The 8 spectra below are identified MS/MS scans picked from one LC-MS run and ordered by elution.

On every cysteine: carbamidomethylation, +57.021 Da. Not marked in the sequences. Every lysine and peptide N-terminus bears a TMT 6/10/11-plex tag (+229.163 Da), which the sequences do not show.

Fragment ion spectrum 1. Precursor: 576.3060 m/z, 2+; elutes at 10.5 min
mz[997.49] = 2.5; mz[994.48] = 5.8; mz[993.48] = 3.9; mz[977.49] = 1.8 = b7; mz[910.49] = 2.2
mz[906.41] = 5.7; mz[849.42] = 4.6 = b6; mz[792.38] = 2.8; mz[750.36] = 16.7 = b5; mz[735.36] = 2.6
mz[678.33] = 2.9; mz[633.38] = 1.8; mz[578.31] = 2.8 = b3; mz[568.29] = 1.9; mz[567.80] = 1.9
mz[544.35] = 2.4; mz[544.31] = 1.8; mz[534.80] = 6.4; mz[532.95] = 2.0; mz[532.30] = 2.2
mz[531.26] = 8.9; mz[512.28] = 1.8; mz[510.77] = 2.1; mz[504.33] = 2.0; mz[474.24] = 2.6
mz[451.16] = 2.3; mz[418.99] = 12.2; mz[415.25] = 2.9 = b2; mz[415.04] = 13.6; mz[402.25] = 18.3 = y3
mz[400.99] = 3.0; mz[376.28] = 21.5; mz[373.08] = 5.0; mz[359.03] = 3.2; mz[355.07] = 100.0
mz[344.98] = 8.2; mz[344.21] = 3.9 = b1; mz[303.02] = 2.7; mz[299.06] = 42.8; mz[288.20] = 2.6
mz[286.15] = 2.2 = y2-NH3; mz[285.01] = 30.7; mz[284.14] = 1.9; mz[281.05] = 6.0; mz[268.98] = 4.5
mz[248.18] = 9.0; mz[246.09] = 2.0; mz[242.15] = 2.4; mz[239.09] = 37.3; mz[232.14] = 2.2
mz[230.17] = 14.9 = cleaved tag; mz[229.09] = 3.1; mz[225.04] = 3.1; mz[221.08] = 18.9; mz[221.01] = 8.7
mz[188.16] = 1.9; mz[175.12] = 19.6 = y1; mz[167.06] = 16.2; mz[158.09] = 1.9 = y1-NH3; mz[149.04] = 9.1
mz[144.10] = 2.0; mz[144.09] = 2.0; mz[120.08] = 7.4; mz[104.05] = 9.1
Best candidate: NAYGDVQR
Confidence: 90%

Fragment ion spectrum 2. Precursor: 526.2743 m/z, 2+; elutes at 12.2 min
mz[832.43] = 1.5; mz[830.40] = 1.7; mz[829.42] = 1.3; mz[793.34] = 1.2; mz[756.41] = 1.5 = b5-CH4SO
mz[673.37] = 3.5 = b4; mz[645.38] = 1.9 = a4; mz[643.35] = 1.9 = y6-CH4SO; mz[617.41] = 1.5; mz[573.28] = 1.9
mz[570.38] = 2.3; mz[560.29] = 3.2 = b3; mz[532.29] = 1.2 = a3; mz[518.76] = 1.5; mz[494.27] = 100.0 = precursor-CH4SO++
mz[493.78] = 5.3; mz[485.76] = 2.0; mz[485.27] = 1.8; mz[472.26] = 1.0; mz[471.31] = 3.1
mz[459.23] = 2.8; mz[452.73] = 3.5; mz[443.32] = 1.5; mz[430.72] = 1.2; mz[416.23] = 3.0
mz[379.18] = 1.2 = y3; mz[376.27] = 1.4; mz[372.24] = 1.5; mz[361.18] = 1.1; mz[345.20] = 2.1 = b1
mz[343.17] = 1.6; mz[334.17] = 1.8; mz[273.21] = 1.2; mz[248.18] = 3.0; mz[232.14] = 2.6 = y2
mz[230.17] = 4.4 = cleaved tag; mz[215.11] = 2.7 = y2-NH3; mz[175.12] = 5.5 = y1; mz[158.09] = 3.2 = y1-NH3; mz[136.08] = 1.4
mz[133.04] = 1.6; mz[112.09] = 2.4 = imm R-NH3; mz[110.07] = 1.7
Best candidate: DTNLM(ox)GR
Confidence: 90%

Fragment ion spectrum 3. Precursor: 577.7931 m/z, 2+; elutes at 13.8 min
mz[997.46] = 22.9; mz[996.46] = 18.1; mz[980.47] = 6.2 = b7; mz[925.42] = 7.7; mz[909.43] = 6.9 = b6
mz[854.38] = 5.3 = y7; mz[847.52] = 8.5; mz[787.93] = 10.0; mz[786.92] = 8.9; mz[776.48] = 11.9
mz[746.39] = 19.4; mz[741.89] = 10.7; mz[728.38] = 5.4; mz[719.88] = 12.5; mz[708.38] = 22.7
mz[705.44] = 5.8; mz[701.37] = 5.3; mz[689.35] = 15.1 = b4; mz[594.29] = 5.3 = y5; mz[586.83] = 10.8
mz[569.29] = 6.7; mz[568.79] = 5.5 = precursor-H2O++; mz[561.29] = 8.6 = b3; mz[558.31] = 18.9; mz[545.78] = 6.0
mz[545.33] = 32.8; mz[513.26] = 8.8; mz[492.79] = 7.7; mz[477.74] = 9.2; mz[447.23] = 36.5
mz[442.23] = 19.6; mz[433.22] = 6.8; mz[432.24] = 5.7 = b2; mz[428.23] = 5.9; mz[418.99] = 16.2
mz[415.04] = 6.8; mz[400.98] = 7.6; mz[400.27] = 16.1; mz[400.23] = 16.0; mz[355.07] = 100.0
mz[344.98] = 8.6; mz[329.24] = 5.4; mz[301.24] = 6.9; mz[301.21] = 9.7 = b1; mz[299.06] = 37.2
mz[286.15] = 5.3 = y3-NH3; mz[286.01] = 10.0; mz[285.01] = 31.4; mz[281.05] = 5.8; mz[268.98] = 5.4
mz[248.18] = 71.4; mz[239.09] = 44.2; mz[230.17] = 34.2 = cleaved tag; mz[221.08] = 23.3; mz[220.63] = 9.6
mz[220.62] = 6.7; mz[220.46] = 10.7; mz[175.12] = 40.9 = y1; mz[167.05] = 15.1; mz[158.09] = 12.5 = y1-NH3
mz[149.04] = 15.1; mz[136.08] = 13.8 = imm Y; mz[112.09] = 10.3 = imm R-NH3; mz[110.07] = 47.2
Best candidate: AMEQYGAR
Confidence: 90%

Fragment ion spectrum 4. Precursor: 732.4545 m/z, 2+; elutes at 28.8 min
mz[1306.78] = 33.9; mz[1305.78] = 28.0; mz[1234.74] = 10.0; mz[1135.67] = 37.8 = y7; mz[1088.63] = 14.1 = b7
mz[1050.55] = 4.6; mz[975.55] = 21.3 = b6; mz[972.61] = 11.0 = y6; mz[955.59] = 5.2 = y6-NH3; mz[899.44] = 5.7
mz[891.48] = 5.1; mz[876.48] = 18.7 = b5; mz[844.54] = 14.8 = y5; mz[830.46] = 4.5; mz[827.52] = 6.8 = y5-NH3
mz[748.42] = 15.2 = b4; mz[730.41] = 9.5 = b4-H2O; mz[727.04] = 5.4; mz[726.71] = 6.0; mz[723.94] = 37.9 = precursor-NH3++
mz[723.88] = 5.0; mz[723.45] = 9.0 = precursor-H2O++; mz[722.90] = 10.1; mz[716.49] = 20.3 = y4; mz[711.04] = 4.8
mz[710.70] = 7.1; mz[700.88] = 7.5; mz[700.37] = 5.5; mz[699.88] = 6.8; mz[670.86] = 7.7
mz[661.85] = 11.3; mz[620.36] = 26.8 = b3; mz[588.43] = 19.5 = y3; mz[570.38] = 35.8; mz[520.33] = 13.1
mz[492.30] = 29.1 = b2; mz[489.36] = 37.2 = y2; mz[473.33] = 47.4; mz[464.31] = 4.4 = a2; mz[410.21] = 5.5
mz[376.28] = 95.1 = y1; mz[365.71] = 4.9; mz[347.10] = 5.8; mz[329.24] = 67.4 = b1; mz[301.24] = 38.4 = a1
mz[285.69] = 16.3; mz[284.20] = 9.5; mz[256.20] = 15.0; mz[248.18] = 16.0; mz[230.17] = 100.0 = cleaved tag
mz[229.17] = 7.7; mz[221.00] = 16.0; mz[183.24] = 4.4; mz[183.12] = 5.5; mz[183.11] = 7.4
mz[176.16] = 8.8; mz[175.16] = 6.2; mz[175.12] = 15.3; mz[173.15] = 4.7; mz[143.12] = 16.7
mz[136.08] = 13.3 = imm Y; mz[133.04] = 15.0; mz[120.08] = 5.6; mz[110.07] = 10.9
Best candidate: VYQQQVLK
Confidence: 99%

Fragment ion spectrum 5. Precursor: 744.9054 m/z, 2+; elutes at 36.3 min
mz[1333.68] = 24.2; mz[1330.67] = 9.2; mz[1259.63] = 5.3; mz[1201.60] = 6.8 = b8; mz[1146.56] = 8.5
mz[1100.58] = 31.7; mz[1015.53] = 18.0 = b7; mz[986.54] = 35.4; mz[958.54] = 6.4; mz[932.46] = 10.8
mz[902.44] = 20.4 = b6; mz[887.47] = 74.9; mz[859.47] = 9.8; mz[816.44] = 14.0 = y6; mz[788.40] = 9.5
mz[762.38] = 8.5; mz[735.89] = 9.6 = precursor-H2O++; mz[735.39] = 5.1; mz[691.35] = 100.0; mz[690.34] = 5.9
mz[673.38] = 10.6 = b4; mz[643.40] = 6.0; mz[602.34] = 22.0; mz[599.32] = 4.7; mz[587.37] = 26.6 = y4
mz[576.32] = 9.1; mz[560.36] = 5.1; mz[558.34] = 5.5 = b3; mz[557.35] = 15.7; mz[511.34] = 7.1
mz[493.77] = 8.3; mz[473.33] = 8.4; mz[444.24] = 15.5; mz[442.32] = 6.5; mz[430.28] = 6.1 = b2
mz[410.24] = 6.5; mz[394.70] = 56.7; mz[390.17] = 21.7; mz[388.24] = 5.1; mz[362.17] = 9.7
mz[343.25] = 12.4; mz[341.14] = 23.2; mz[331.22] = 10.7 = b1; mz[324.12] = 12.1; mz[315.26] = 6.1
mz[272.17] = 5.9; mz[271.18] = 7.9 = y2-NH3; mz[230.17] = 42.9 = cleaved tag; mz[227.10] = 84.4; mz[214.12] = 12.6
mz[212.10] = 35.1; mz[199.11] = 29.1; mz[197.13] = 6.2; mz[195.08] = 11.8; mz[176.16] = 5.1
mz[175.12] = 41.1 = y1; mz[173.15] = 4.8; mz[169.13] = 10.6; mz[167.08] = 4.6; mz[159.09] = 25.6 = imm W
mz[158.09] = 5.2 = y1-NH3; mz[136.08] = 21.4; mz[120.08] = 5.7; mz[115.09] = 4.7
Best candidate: TVQDNDLWLR
Confidence: 99%

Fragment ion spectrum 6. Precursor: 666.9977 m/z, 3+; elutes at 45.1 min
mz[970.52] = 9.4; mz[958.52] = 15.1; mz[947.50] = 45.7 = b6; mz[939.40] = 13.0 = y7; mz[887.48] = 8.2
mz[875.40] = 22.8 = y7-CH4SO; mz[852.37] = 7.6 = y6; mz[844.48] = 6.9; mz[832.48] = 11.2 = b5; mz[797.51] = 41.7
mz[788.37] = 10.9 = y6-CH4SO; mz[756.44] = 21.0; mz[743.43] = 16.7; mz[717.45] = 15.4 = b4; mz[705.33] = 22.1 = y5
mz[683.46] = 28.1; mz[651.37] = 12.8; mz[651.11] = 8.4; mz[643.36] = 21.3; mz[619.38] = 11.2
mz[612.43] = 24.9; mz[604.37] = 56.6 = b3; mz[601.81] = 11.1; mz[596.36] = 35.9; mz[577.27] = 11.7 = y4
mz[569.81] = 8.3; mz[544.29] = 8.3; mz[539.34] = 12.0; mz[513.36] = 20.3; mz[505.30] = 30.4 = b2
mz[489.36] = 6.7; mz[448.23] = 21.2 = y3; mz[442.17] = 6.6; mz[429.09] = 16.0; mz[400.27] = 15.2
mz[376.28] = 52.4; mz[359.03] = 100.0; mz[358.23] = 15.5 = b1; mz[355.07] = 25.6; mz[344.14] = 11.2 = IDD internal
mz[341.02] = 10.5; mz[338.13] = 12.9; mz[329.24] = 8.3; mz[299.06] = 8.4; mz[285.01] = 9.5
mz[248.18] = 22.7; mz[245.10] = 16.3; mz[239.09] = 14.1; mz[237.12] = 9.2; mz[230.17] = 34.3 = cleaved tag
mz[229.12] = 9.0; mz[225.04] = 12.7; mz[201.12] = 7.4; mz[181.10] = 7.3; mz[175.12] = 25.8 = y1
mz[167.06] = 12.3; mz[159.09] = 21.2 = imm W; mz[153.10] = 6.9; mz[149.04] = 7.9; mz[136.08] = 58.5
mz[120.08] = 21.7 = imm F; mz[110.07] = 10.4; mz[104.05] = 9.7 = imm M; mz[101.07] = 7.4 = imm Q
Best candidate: QFVIDDLSM(ox)QESWR
Confidence: 99%

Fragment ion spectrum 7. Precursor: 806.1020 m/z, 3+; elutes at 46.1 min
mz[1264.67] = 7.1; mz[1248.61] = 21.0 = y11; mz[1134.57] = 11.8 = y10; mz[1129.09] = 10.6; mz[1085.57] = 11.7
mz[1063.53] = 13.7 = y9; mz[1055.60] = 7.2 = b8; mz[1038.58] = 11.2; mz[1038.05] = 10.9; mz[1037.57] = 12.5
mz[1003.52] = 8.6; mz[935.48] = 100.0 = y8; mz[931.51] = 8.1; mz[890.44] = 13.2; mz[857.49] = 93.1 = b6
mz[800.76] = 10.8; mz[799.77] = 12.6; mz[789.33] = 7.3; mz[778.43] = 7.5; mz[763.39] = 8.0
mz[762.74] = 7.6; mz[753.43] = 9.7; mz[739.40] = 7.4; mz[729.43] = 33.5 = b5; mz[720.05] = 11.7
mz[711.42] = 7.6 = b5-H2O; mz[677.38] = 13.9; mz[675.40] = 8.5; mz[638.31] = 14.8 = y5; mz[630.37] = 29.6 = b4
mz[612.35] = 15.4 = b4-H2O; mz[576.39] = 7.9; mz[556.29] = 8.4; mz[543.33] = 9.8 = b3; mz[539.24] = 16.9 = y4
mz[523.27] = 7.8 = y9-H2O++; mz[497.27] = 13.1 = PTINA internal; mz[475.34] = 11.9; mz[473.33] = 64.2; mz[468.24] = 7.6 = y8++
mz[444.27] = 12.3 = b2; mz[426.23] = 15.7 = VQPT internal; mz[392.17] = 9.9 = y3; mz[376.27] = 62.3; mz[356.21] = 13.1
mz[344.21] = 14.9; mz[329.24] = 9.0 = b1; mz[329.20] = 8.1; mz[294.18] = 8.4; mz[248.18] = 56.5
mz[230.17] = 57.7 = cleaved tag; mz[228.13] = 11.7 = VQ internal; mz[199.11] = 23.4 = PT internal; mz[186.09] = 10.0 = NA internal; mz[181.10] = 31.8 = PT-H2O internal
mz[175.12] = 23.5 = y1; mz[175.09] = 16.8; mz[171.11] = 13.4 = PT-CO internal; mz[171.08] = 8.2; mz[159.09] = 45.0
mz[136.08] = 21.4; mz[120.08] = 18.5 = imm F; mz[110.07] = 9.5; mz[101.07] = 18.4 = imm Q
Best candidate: VDVSVQPTINAQPTVVFGCR
Confidence: 99%

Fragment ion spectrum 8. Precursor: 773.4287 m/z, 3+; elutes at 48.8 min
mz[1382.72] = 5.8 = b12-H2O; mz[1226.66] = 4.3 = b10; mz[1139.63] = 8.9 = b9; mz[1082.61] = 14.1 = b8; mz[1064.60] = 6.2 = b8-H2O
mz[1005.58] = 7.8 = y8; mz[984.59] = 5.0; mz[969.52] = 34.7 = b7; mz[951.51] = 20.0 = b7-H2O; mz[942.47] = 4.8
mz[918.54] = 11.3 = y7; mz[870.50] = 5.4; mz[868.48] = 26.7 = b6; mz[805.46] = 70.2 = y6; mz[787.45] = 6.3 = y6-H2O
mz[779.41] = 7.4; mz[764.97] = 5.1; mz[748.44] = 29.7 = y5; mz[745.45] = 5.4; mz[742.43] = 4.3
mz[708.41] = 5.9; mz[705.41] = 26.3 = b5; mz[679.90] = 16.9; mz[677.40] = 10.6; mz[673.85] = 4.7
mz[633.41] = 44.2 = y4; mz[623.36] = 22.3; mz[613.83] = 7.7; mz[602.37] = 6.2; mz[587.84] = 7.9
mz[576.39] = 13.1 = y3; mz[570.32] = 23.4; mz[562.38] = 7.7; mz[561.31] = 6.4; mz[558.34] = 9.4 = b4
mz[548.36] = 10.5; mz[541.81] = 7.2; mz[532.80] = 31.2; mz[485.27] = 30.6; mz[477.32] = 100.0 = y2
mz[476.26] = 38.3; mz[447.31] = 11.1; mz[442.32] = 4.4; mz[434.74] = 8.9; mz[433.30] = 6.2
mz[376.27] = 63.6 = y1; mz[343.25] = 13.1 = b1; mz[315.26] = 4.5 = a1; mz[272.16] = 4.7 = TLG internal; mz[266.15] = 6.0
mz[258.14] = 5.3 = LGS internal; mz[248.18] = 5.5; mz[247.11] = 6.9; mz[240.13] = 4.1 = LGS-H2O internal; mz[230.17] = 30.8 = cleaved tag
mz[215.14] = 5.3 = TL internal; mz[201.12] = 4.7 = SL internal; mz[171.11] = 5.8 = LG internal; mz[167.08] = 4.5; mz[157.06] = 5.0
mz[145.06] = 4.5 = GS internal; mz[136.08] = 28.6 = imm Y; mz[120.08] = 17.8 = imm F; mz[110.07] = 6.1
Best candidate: LAGSFYTLGSSSLGDGVTK
Confidence: 99%

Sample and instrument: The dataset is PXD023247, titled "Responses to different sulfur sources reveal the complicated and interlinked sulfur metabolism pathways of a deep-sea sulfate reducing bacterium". The sample material stems from Oceanidesulfovibrio marinus. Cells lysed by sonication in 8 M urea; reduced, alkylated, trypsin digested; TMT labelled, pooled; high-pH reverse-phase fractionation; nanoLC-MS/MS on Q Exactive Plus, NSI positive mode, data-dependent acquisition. Recorded for this sample: run type: fraction series; strain: CS1; material: cells. Digest: trypsin. Fragmentation was carried out by HCD, with Q Exactive Plus as the instrument.